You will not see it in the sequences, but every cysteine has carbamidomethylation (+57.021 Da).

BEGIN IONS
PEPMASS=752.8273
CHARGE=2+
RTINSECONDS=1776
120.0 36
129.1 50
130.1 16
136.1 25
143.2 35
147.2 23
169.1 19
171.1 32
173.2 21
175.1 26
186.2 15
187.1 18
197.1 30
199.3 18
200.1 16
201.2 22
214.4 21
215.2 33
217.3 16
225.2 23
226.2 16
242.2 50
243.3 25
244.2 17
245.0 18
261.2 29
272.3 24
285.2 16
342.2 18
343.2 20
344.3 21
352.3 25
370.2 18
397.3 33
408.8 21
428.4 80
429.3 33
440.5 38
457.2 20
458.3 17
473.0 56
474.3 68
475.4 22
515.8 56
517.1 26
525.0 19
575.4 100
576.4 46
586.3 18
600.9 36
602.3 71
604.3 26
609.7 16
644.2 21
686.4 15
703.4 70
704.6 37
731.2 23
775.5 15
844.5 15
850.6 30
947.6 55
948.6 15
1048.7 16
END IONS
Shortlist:
#1 ELGDMDEIPDENK (confidence 90%)
Chemical formula: C61H97N15O27S; Precursor error: +0.1 ppm; Explained intensity: 16%; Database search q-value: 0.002; Source protein: Lon protease (lon, P57549); Residues whose order the peaks leave open: E1-D6, E7-I8, P9-E11
Assigned peaks:
m/z 129.1: y1-H2O+
m/z 147.2: y1+
m/z 215.2: a2+
m/z 225.2: b2-H2O+
m/z 261.2: y2+
m/z 272.3: a3+
m/z 397.3: b4-H2O+
m/z 602.3: y5+
m/z 844.5: y7+

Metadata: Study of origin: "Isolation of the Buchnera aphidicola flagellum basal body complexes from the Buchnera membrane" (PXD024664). Sample species: Buchnera aphidicola str. APS (Acyrthosiphon pisum). Tests a procedure to isolate flagellum basal body complexes from the membrane of the aphid endosymbiont Buchnera aphidicola. Samples were taken at five successive purification steps (lysate, pH 10, first spin, third spin, final pellet) and analysed by proteomics to follow the enrichment of flagellum-related proteins. The sample: strain: APS (symbiont of Acyrthosiphon pisum); material: Buchnera cells isolated from pea aphids; host: Acyrthosiphon pisum line LSR1, 4th instar. Protease used: trypsin. Source instrument: Orbitrap Fusion. Low-resolution MS/MS; allow 0.5 m/z on fragment masses.